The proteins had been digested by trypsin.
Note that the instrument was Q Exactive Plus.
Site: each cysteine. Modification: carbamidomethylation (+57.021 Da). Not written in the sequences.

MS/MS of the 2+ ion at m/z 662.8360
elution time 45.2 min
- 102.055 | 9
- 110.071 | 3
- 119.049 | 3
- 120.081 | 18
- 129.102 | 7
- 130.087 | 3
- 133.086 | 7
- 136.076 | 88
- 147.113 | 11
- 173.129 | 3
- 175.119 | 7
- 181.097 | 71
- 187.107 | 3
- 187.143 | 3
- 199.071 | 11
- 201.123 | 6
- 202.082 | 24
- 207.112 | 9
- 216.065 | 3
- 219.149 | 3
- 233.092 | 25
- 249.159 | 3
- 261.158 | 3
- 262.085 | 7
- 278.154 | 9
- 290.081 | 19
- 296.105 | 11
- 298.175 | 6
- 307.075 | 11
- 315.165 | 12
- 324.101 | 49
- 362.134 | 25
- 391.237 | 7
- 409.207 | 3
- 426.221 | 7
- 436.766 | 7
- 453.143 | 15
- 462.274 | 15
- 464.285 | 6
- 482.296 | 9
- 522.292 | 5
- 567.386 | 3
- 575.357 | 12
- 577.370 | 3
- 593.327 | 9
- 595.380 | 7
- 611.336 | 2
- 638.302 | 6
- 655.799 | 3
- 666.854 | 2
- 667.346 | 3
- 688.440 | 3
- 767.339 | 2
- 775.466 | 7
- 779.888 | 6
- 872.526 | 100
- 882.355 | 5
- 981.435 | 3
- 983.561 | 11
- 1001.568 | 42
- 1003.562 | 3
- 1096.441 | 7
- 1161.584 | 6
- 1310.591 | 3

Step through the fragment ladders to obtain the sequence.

The 2+ precursor at m/z 662.8360 corresponds to a neutral mass of 1323.657 Da.

y series, C-terminal end first, starting from the mass of water plus a proton (19.018):
y1 147.113: +128.095 = K
y2 278.154: +131.041 = M
y3 391.237: +113.083 = L/I
y4 462.274: +71.037 = A
y5 575.357: +113.083 = L/I
y6 688.440: +113.083 = L/I
y7 775.466: +87.026 = S
y8 872.526: +97.060 = P
y9 1001.568: +129.042 = E
Subtract the last y ion from the whole peptide (MH+): 323.10 = tentatively C(+57.02) + Y, order unknown

b-ion ladder, read starting at the N-terminus, from a single proton (1.007):
b2 324.101: +323.094 = tentatively C(+57.02) + Y, order unknown
b3 453.143: +129.042 = E

Together the steps give (323.094 Da)EPSLLALMK, with each open stretch written as its mass. Read L as L or I.

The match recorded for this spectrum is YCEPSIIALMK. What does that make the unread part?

YC(cam) accounts for the 323.094 gap (calc. 323.094).
Calculated mass 1323.657 Da; observed 1323.657 Da.

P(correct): 0.99
Annotation: 102.055 is imm E, 129.102 is y1-H2O+, 130.087 is y1-NH3+, 136.076 is imm Y, 147.113 is y1+, 173.129 is int SI-CO, 201.123 is int SI, 262.085 is int CE-CO, 278.154 is y2+, 290.081 is int CE, 296.105 is a2+, 298.175 is int PSI, 324.101 is b2+, 391.237 is y3+, 436.766 is y8++, 453.143 is b3+, 462.274 is y4+, 482.296 is int PSIIA, 575.357 is y5+, 595.380 is int PSIIAL, 688.440 is y6+, 775.466 is y7+, 872.526 is y8+, 983.561 is y9-H2O+, 1001.568 is y9+
Probable co-eluting peptide: SNLLFVTIDVDEPDHNR, charge 3, m/z 662.00; its peaks: 175.119 is y1+, 202.082 is b2+, 315.165 is b3+, 426.221 is y3+, 638.302 is y5+, 767.339 is y6+, 981.435 is y8+, 1310.591 is y11+